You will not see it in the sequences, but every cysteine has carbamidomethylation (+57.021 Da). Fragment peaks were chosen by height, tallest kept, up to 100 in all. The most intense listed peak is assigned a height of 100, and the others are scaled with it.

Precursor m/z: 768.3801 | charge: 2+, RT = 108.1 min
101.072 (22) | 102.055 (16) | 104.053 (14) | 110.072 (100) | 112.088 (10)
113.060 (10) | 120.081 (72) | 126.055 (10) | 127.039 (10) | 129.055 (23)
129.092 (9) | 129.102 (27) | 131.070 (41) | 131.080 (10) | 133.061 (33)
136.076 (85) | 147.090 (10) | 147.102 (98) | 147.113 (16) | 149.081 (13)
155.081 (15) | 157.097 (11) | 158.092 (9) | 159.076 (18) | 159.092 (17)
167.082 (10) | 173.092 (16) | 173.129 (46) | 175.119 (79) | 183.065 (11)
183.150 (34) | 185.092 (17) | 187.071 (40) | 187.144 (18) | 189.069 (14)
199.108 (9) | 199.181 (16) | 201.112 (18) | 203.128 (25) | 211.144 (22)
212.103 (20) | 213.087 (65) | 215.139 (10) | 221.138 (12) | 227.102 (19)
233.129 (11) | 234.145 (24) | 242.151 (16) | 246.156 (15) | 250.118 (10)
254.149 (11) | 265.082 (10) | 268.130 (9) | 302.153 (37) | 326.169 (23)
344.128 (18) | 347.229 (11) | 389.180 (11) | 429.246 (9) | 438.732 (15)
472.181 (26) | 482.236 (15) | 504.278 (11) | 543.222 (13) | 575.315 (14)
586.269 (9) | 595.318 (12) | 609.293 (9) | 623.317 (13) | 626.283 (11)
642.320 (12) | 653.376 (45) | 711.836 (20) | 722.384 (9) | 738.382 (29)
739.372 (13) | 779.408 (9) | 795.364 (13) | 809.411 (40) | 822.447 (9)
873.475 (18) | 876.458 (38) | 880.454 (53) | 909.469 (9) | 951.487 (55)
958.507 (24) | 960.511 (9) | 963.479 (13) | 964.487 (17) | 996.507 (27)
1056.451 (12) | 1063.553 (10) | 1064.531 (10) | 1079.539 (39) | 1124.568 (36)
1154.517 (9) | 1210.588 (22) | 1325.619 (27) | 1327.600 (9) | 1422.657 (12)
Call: IPDMQAAAYATLDR
Match probability: 99%
Runners-up: none found
Calculated monoisotopic mass: 1534.7450 Da | Precursor error: +0.4 ppm | Bond coverage: 11 of 13 | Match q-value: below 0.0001 | Source protein: AAA+ ATPase domain-containing protein (CHLRE_06g265950v5, A0A2K3DN16) | Organism: Chlamydomonas reinhardtii | Neutral mass: 1534.746 Da | Residues whose order the peaks leave open: T11-D13
Identified fragments: y1 175.12, y4 504.28, y5 575.32, y6 738.38, y7 809.41, y8 880.45, y9 951.49, y10 1079.54, y11 1210.59, y12 1325.62, y13 1422.66, y13++ 711.84, b2 211.14, b3 326.17, y1-NH3 158.09, a2 183.15, int PDM 344.13, int PDMQA 543.22, imm(Q) 101.07, imm(M) 104.05, imm(R-NH3) 112.09, imm(Y) 136.08

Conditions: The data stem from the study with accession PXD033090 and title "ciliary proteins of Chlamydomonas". Source organism: Chlamydomonas reinhardtii. Sample details: strain: 21gr (CC-1690, mt+); genotype: wild type; material: cilia. Cleaved with trypsin. Mass spectrometer: Q Exactive HF. Fragmentation method: HCD.